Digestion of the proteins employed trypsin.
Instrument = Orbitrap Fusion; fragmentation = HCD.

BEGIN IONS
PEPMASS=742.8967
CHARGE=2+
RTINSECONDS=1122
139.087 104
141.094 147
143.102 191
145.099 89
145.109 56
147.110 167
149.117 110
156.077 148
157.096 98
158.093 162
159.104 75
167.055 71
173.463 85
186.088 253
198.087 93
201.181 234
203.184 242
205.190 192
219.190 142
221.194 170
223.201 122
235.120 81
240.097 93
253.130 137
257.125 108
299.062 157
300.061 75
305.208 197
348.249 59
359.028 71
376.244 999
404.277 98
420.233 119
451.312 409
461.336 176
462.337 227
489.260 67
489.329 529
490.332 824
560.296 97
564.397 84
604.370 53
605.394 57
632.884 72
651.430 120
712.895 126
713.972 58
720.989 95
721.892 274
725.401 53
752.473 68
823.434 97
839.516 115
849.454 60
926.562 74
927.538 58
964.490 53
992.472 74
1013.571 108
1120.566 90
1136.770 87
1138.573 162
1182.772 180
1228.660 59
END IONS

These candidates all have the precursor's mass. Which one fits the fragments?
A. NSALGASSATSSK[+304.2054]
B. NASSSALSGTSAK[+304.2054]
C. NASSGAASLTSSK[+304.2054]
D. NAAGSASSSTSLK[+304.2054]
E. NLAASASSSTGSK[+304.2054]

D
Match counts for b and y ions: 1 for A, 2 for B, 4 for C, 10 for D and 1 for E.

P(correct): 99%
Identified fragments:
a2	158.093
b2	186.088
b3-NH3	240.097
b3	257.125
y1	451.312
y2	564.397
y3	651.430
y4	752.473
y5	839.516
y6	926.562
y7	1013.571
y10	1228.660